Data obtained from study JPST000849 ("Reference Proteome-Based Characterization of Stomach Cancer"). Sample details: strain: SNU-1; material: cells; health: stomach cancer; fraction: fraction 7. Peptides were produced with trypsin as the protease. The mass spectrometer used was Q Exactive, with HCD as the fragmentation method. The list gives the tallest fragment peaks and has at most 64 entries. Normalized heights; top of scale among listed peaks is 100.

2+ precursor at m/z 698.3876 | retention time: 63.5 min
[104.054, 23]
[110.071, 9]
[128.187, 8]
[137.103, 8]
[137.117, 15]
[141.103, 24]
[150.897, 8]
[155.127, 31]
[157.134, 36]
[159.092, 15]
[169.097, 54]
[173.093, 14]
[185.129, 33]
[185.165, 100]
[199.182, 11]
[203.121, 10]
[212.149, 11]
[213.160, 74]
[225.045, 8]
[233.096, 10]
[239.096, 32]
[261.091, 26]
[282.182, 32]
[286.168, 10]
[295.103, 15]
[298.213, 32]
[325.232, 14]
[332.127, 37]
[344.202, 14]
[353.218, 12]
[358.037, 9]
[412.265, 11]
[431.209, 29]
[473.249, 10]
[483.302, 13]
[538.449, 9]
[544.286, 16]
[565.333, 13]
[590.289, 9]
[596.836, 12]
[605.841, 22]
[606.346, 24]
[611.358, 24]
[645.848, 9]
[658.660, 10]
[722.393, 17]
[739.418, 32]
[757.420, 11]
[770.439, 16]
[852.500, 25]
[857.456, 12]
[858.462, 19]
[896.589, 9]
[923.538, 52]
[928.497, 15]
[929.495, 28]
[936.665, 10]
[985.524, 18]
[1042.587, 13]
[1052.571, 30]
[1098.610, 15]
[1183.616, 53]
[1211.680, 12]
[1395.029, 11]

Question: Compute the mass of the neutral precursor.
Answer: That works out to 1394.761 Da: (m/z − 1.00728) × 2.

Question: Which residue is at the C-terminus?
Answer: Lysine, written K.

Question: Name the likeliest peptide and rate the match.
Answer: IVMEAIQQASVAK(+8)
Confidence: 0.90

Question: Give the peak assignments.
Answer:
ion	m/z
imm(M)	104.054
y1-H2O	137.117
y1	155.127
AI-CO internal	157.134
AI internal	185.129
a2	185.165
b2	213.160
ME-CO internal	233.096
ME internal	261.091
y3	325.232
MEA internal	332.127
b3	344.202
y4	412.265
b4	473.249
y5	483.302
b5	544.286
y6	611.358
y7-NH3	722.393
y7	739.418
y8	852.500
y9	923.538
y10	1052.571
y11	1183.616

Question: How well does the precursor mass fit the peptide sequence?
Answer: From the calculated m/z, 698.3914, an error of -5.5 ppm follows.

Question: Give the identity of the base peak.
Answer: m/z 185.165 is assigned as a2, that is, the first 2 residues (IV), charge 1+, minus CO.